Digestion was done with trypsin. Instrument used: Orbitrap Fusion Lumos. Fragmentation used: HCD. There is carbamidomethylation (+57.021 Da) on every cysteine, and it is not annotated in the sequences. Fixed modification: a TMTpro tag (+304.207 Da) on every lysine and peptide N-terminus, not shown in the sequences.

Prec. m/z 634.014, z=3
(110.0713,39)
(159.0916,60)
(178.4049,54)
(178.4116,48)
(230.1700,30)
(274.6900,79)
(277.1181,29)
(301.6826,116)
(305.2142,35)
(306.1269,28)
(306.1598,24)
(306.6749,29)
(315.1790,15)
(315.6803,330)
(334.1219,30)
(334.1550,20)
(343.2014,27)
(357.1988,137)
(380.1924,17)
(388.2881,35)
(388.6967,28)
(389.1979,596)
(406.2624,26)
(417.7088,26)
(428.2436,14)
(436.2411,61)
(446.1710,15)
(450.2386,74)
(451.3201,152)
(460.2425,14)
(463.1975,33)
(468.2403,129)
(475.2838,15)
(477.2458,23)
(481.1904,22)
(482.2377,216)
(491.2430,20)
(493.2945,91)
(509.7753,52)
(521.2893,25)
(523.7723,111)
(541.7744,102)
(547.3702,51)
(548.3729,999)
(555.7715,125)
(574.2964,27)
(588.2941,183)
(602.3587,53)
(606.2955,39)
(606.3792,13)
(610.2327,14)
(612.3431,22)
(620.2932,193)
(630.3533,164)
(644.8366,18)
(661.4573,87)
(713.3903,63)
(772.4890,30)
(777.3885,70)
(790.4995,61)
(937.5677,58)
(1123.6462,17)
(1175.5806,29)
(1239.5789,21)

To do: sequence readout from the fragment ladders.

The precursor m/z of 634.014 at charge 3+ translates to a neutral mass of 1899.020 Da.

The y-ion series, read from the C-terminus, with a start of 19.018 (water plus a proton):
y1 451.3201: +432.3023 = K(+304.21)
y2 548.3729: +97.0528 = P
y3 661.4573: +113.0844 = L/I
y4 790.4995: +129.0422 = E
y5 937.5677: +147.0682 = F
y6 1123.6462: +186.0785 = W
Last y ion to MH+: 776.38 = residues left unassigned

From the N-terminus, the b series, with one proton (1.007) as its origin:
b1 406.2624: +405.2551 = T with the terminal +304.21
b2 493.2945: +87.0321 = S
b3 630.3533: +137.0588 = H
b4 777.3885: +147.0352 = M(+15.99)
b? 1239.5789: +462.1904 = residues left unassigned
MH+ - H2O - last b ion: 642.44 = residues left unassigned

Peptide matched to the spectrum: TSHM[Oxidation]WFEIPK, computed mass 1899.021 Da. The steps do not tell L from I, so the letters chosen there are not shown by the ladders.

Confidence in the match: 99%
Fragment matches: y1+ +K = 451.3201, y2+ +P = 548.3729, y2++ = 274.6900, y3+ +I = 661.4573, y4+ +E = 790.4995, y5+ +F = 937.5677, y6+ +W = 1123.6462, b1+ +T = 406.2624, b2+ +S = 493.2945, b3+ +H = 630.3533, b3++ = 315.6803, b4+ +M[Oxidation] = 777.3885, b4++ = 389.1979, b5++ +W = 482.2377, b6++ +F = 555.7715, b7+ +E = 1239.5789, b7++ = 620.2932, y4-H2O+ = 772.4890, b2-H2O+ = 475.2838, b3-H2O+ = 612.3431, b3-H2O++ = 306.6749, b4-CH4SO+ = 713.3903, b4-H2O++ = 380.1924, b7-CH4SO+ = 1175.5806, a3+ = 602.3587, int. FE = 277.1181, int. M[Oxidation]W-CO = 306.1269, int. WF-CO = 306.1598, int. M[Oxidation]W = 334.1219, int. WF = 334.1550, int. WFE = 463.1975, int. M[Oxidation]WF = 481.1904, int. M[Oxidation]WFE = 610.2327, H immonium = 110.0713, W immonium = 159.0916, tag ion = 305.2142